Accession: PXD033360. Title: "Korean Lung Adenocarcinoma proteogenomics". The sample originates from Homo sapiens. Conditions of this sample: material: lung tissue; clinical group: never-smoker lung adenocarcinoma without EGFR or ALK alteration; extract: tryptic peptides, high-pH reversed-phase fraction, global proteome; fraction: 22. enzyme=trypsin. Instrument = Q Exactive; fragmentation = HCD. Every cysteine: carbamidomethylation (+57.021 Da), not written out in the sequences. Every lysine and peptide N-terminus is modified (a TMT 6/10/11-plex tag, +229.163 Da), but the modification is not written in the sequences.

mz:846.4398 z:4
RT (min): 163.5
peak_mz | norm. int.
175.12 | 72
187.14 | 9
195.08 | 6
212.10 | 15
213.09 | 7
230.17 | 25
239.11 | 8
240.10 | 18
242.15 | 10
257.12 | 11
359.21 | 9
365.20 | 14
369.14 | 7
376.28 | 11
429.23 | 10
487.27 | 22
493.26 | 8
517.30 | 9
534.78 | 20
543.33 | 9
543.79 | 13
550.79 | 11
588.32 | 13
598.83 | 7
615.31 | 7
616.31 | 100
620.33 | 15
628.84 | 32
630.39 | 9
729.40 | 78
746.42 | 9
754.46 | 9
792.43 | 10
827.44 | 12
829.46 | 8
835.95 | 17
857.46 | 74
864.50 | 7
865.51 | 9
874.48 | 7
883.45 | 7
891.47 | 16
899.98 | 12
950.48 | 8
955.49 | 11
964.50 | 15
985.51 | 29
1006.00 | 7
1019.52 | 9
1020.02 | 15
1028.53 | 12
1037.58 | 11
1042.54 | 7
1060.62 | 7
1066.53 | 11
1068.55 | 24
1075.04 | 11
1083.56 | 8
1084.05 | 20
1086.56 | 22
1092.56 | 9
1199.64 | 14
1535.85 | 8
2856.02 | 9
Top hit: EQELQQTLQQEQSVLDQLRGEAEAARR
Estimated probability: 99%
Elemental formula: C137[13C]4H237N44[15N]O51 | Matched intensity: 69% | Backbone bonds with an ion: 15 of 26 | Organism: Homo sapiens | Precursor neutral mass: 3381.730 Da
Peaks accounted for:
y1+ 175.12
y11++ 628.84
y14++ 792.43
y15++ 835.95
y16++ 899.98
y17++ 964.50
y18++ 1028.53
y19++ 1092.56
b1+ 359.21
b2+ 487.27
b3+ 616.31
b4+ 729.40
b5+ 857.46
b6+ 985.51
b7+ 1086.56
b8+ 1199.64
y11-NH3++ 620.33
y15-NH3++ 827.44
y16-NH3++ 891.47
y17-H2O++ 955.49
y18-H2O++ 1019.52
y18-NH3++ 1020.02
y19-H2O++ 1083.56
y19-NH3++ 1084.05
b7-H2O+ 1068.55
a3+ 588.32
a5+ 829.46
internal LQ 242.15
internal QQ 257.12
intact tag 230.17